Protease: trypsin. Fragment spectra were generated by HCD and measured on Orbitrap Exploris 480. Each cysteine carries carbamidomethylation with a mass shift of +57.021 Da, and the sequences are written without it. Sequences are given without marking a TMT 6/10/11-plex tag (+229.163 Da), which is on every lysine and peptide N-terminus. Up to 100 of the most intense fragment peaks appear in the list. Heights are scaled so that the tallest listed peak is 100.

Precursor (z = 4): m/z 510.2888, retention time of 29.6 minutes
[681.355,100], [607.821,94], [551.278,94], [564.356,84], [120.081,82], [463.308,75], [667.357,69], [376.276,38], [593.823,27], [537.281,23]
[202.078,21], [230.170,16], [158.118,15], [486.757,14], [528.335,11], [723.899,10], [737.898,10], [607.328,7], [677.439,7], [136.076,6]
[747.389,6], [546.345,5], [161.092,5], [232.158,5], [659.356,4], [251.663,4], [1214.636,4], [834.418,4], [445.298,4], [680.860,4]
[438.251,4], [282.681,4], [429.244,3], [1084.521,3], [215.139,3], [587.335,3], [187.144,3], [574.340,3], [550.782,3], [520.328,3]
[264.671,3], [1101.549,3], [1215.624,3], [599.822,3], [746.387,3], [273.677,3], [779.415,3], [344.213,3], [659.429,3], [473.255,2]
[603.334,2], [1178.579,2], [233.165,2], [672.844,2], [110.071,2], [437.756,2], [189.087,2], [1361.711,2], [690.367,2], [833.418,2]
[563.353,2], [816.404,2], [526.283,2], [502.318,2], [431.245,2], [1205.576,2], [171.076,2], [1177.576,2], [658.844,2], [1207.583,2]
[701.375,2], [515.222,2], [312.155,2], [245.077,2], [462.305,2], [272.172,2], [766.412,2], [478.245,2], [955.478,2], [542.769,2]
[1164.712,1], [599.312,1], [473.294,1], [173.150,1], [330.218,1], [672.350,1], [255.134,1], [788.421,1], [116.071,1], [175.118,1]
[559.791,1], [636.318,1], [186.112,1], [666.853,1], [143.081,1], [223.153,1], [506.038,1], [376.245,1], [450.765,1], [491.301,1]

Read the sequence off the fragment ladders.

The uncharged mass of the precursor at m/z 510.2888 (4+) is 2037.126 Da.

y-ion series, C-terminus onward, starting at 19.018 (water plus a proton):
y1 376.276: +357.258 = K(+229.16)
y2 463.308: +87.032 = S
y3 564.356: +101.048 = T
y4 677.439: +113.083 = L/I
Mass difference, last y ion to MH+: 1360.69 = a gap of unknown composition

Reading from the N-terminal end, the b series starts at a proton (1.007):
b1 344.213: +343.206 = N with the terminal +229.16
b2 431.245: +87.032 = S
b 587.335: +156.090 = perhaps R, or G + V (order unknown)
b 701.375: +114.040 = N
b 1101.549: +400.174 = a gap of unknown composition
b 1214.636: +113.087 = L/I
b 1361.711: +147.075 = F

Reading, N- to C-terminus: NS(156.090 Da)N(400.174 Da)LFLTSK (unresolved stretches are given as masses). L stands for leucine or isoleucine, which have the same mass.

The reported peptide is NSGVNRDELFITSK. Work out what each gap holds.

GV weighs 156.090, for the gap of 156.090.
RDE weighs 400.171, for the gap of 400.174.
Its calculated mass is 2037.126 Da, and the precursor gives 2037.126.

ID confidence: 0.99
Peaks accounted for: {"b10^2+": 681.355, "b9^2+": 607.821, "b8^2+": 551.278, "y3": 564.356, "immonium F": 120.081, "y2": 463.308, "y1": 376.276, "whole tag": 230.170, "b7^2+": 486.757, "b11^2+": 737.898, "y4": 677.439, "y3-H2O": 546.345, "internal-TS-CO": 161.092, "y2^2+": 232.158, "b9": 1214.636, "y2-H2O": 445.298, "y3^2+": 282.681, "b6^2+": 429.244, "b8-NH3": 1084.521, "internal-IT": 215.139, "b4": 587.335, "internal-IT-CO": 187.144, "b8": 1101.549, "y3-H2O^2+": 273.677, "b12-H2O^2+": 779.415, "b1": 344.213, "y4-H2O": 659.429, "b10-NH3^2+": 672.844, "internal-TS": 189.087, "b10": 1361.711, "b2": 431.245, "internal-TS-H2O": 171.076, "b5": 701.375, "internal-NRDE": 515.222, "internal-DE": 245.077, "b7-NH3^2+": 478.245, "b7-NH3": 955.478, "b8-NH3^2+": 542.769, "b9-NH3^2+": 599.312, "y4-H2O^2+": 330.218, "b10-H2O^2+": 672.350, "b12^2+": 788.421, "y2-H2O^2+": 223.153, "precursor-NH3^4+": 506.038}